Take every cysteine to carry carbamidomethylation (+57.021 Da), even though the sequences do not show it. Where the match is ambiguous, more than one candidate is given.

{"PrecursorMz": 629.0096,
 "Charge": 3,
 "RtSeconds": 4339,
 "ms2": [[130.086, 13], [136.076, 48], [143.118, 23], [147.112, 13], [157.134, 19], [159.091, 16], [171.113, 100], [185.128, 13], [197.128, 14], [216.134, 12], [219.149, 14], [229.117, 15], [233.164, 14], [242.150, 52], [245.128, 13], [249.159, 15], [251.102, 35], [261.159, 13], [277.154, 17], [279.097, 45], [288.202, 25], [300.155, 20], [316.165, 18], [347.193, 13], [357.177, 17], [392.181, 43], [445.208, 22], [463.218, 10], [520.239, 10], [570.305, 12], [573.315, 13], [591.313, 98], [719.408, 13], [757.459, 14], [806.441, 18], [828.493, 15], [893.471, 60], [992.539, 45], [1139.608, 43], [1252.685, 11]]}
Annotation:
* 147.112 = y1 +K
* 347.193 = y3 +AE
* 591.313 = y5 +PF
* 719.408 = y6 +K
* 806.441 = y7 +S
* 1139.608 = y10 +FVS
* 570.305 = y10++
* 1252.685 = y11 +L
* 171.113 = b2 +LG
* 242.150 = b3 +A
* 893.471 = b8
* 992.539 = b9 +V
* 130.086 = y1-NH3
* 143.118 = a2
* 157.134 = AL-CO internal
* 185.128 = AL internal
* 216.134 = SK internal
* 229.117 = LD internal
* 233.164 = LF-CO internal
* 245.128 = PF internal
* 249.159 = YL-CO internal
* 251.102 = DY-CO internal
* 261.159 = LF internal
* 277.154 = YL internal
* 279.097 = DY internal
* 300.155 = ALD internal
* 316.165 = PFA internal
* 357.177 = GALD internal
* 392.181 = LDY internal
* 445.208 = PFAE internal
* 463.218 = ALDY internal
* 136.076 = imm Y
Hits:
- LGALDYLFVSSKPFAEK (prob. 0.99)
Mods: none
Intensity explained: 88%
Cleavages seen: 11 of 16
Measured neutral mass: 1884.007 Da
Order taken from the database: L1-G2, L4-Y6, P13-F14, A15-E16

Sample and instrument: Sampled organism(s): Escherichia coli. Cleavage enzyme: trypsin. Instrument: Q Exactive, HCD.